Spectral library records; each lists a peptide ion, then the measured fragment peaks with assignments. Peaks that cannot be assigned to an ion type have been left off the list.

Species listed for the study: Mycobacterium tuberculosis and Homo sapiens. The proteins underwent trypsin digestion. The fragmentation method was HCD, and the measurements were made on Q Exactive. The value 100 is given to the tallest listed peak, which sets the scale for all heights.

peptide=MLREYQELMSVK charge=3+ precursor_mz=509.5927
	101.071   20% imm. Q
	102.055   15% imm. E
	104.053   52% imm. M
	112.087   3% imm. R-NH3
	129.102   50% y1-H2O
	130.086   35% y1-NH3
	136.075   68% imm. Y
	147.112   52% y1
	201.068   6% internal MS-H2O
	201.122   100% b3²⁺
	215.137   8% internal EL-CO
	217.135   26% a2
	219.078   7% internal MS
	243.132   6% internal EL
	245.129   14% b2
	246.179   13% y2
	333.212   19% y3
	401.231   4% b3
	446.240   3% y4-H2O
	464.252   19% y4
	502.278   4% a4
	512.262   3% b4-H2O
	530.272   11% b4
	577.336   9% y5
	665.341   12% a5
	693.337   15% b5
	698.362   7% y11²⁺
	706.369   11% y6
	793.399   4% a6
	821.398   7% b6
	922.442   6% a7
	950.437   6% b7
	951.438   7% b7 isotope
ID confidence: 99%

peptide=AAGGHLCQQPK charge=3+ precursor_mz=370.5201
	101.071   18% imm. Q
	110.071   100% imm. H
	115.086   44% a2
	129.102   54% y1-H2O
	130.086   23% y1-NH3
	143.081   8% b2
	147.112   38% y1
	226.153   14% y2-H2O
	229.127   4% a4
	239.113   4% b4-H2O
	244.164   46% y2
	252.107   28% internal GGH
	257.122   4% b4
	323.144   15% internal AGGH
	354.212   5% y3-H2O
	355.196   6% y3-NH3
	365.192   5% internal GGHL
	427.219   5% y7²⁺
	484.239   15% y9²⁺
	519.757   5% y10²⁺
	603.291   19% y5
	716.372   16% y6
ID confidence: 99%

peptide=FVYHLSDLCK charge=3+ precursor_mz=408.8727
	110.071   23% imm. H
	120.081   100% imm. F
	129.101   4% y1-H2O
	130.086   8% y1-NH3
	136.075   14% imm. Y
	147.112   8% y1
	219.148   13% a2
	223.154   2% internal HL-CO
	250.121   5% y2
	251.148   3% internal HL
	273.134   3% internal YH-CO
	301.128   10% internal YH
	400.195   2% internal VYH
	414.212   3% internal YHL
	453.207   4% internal HLSD
	489.738   5% y8²⁺
	565.266   4% y5
	678.346   9% y6
ID confidence: 99%

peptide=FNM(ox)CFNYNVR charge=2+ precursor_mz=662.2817
	112.087   3% imm. R-NH3
	120.081   100% imm. F
	136.075   18% imm. Y
	158.092   6% y1-NH3
	175.118   29% y1
	234.123   4% a2
	245.092   12% b2-NH3
	262.117   16% b2
	274.186   6% y2
	345.154   4% b3-CH4SO
	371.203   6% y3-NH3
	388.228   9% y3
	409.153   3% b3
	551.291   18% y4
	648.311   7% y5-NH3
	665.335   28% y5
	812.403   25% y6
	898.393   3% y7-NH3
	915.412   31% y7
	998.448   22% y8-CH4SO
	1062.453   5% y8
ID confidence: 99%